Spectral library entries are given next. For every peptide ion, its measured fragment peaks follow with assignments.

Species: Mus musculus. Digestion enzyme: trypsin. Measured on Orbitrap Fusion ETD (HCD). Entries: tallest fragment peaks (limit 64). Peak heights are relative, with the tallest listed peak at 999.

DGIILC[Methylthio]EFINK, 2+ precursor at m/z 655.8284
120.080	999	Imm-F
125.605	119	?
127.853	125	?
129.102	516	y1-H2O
132.948	123	?
134.630	142	?
136.076	492	?
147.113	234	y1
150.032	145	?
150.052	983	?
150.064	289	?
150.073	318	?
157.134	252	?
159.092	205	?
173.128	666	?
173.580	321	?
175.118	342	?
183.149	208	?
185.128	419	?
199.180	288	?
201.123	702	?
217.137	171	?
227.175	298	?
228.134	176	?
229.116	183	?
243.136	199	?
249.126	185	?
258.145	344	a3
261.157	443	y2
286.139	766	b3
300.160	161	?
320.918	164	?
374.239	217	y3
399.228	161	b4
414.245	171	?
494.296	169	b5-H2O
521.313	242	y4
539.199	406	internal LC[Methylthio]EF
637.325	219	?
653.357	270	?
703.388	243	?
704.999	208	?
732.507	196	?
782.415	234	?
783.410	509	?
796.365	233	?
799.348	576	y6
895.443	219	?
896.500	281	?
909.465	182	?
912.436	715	y7
939.475	205	?
1011.524	329	?
1012.534	490	?
1025.517	414	y8
1110.606	262	?
1111.583	277	?
1125.610	360	?
Match confidence: very high, 99%

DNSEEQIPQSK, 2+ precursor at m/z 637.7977
129.102	77	y1-H2O
130.086	29	y1-NH3
136.076	43	?
143.046	33	?
147.113	57	y1
159.091	59	?
171.077	30	?
173.571	150	?
173.589	66	?
175.119	200	?
185.055	61	?
198.123	32	internal PQ-CO
202.081	29	a2
212.066	48	b2-H2O
213.050	36	b2-NH3
217.082	41	internal SE
226.119	118	internal PQ
230.077	128	b2
234.145	112	y2
240.098	35	internal EQ-H2O
250.119	47	?
257.160	28	?
258.110	34	internal EQ
276.165	40	?
278.113	58	?
299.099	55	b3-H2O
300.081	33	b3-NH3
313.151	70	internal PQS
322.188	30	?
327.146	32	?
344.173	128	?
362.205	38	y3
369.143	44	?
377.202	45	?
401.132	49	?
411.120	38	?
424.218	51	?
428.141	61	b4-H2O
429.126	32	b4-NH3
441.247	60	y4-H2O
459.257	999	y4
464.197	44	?
507.242	26	?
522.305	102	?
523.306	174	?
525.262	40	?
558.173	26	b5-NH3
572.341	99	y5
574.302	40	?
575.198	31	b5
594.304	28	?
620.302	127	?
621.283	278	?
683.377	39	y6-NH3
686.235	38	b6-NH3
700.401	69	y6
703.251	32	b6
811.435	49	y7-H2O
829.443	123	y7
940.467	26	y8-H2O
958.491	67	y8
988.424	32	?
1001.449	29	?
1045.517	87	y9
Match confidence: very high, 99%